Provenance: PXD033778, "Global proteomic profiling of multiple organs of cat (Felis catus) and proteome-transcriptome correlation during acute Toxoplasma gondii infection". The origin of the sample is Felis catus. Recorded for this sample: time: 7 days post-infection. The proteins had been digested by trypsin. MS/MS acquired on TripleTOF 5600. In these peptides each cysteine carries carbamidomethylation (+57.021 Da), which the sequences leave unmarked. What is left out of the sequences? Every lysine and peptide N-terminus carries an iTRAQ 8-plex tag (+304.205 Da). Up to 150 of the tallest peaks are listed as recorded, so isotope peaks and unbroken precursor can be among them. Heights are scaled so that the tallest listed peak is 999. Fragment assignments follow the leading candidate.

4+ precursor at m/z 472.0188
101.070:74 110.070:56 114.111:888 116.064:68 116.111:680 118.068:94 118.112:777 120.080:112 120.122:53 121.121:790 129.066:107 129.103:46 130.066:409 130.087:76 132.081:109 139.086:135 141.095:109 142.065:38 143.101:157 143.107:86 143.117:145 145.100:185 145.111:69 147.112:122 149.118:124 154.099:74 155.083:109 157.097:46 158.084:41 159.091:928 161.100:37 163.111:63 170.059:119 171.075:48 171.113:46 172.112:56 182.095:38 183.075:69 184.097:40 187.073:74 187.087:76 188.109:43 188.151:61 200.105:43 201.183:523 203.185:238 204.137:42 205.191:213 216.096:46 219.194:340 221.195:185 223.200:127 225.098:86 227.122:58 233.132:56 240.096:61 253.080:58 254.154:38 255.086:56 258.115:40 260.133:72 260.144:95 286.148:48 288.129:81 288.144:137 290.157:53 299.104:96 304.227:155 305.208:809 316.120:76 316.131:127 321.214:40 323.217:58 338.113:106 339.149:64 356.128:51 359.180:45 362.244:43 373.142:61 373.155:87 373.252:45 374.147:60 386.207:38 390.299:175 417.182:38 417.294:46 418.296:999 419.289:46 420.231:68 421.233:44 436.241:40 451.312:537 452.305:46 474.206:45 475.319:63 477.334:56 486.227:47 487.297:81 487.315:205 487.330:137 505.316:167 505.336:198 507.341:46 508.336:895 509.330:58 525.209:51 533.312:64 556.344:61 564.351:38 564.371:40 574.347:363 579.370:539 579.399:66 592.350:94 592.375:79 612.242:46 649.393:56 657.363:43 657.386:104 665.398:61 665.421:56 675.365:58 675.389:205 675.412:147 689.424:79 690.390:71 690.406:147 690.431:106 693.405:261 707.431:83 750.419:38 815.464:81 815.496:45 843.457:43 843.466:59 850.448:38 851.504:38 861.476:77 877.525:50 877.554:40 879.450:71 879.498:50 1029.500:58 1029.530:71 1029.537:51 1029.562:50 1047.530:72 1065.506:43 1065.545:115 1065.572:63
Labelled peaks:
451.312 → y1 +K
508.336 → y2 +G
579.370 → y3 +A
707.431 → y4 +Q
877.525 → y6 +GI
418.296 → b1 +L
505.336 → b2 +S
592.350 → b3 +S
693.405 → b4 +T
879.498 → b5 +W
1065.545 → b7 +EG
689.424 → y4-H2O
690.406 → y4-NH3
487.315 → b2-H2O
574.347 → b3-H2O
675.389 → b4-H2O
861.476 → b5-H2O
1047.530 → b7-H2O
390.299 → a1
477.334 → a2
564.371 → a3
129.066 → int AG
143.117 → int GI-CO
171.113 → int GI
101.070 → imm Q
159.091 → imm W
305.208 → tag ion
114.111 → reporter ion
116.111 → reporter ion
118.112 → reporter ion
120.122 → reporter ion
121.121 → reporter ion
Match: LSSTWEGIQAGK
Confidence in the match: 99%
Precursor mass error: -5.6 ppm | Explained intensity: 52% | Bond coverage: 11 of 11 | Source protein: Transaldolase (TALDO1, A0ABI7W701) | Organism: Felis catus